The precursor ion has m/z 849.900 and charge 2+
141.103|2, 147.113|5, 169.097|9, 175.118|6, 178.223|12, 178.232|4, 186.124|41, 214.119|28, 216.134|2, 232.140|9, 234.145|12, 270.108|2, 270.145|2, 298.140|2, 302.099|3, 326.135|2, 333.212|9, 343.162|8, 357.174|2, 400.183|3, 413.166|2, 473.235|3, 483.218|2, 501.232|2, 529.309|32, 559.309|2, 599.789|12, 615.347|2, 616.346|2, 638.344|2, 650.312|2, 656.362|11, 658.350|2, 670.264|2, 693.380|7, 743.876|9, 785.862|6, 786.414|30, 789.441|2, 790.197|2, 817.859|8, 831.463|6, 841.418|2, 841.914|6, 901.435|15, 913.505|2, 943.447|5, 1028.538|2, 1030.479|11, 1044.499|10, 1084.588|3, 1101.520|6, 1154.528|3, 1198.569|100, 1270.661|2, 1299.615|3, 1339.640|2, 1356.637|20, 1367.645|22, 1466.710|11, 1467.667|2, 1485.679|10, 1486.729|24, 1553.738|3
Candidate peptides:
#1 NVEGTPAEDGAEPGSLR: 0.99
Elemental formula: C69H111N21O29; Intensity explained: 63%; Bonds covered: 11 of 16; Species: Mus musculus; Observed mass: 1697.785 Da; Stretches of unproven order: N1-V2, G10-A11, P13-L16
Ion assignments:
| m/z | ion |
|---|---|
| 141.103 | int PA-CO |
| 169.097 | int PA |
| 175.118 | y1+ |
| 186.124 | a2+ |
| 214.119 | b2+ |
| 270.145 | int TPA |
| 298.140 | int PAE |
| 302.099 | int EDG |
| 326.135 | b3-NH3+ |
| 343.162 | b3+ |
| 400.183 | b4+ |
| 413.166 | int PAED |
| 473.235 | a5+ |
| 483.218 | b5-H2O+ |
| 501.232 | b5+ |
| 529.309 | y5+ |
| 599.789 | y12++ |
| 650.312 | y13++ |
| 658.350 | y6+ |
| 786.414 | y8+ |
| 901.435 | y9+ |
| 1030.479 | y10+ |
| 1101.520 | y11+ |
| 1198.569 | y12+ |
| 1299.615 | y13+ |
| 1356.637 | y14+ |
| 1467.667 | y15-H2O+ |
| 1485.679 | y15+ |

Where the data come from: Species of origin: Mus musculus. The sample: strain: TSGFP trophoblast stem cell line; material: trophoblast stem cells; genotype: Tbl1x-3xFlag overexpression; treatment: PD0325901; dose: 3 µM; extract: anti-FLAG co-immunoprecipitation of nuclear extract, on-bead digest; method: Orbitrap Fusion Lumos. The protein sample was treated with trypsin for digestion. Precursor fragmentation: HCD.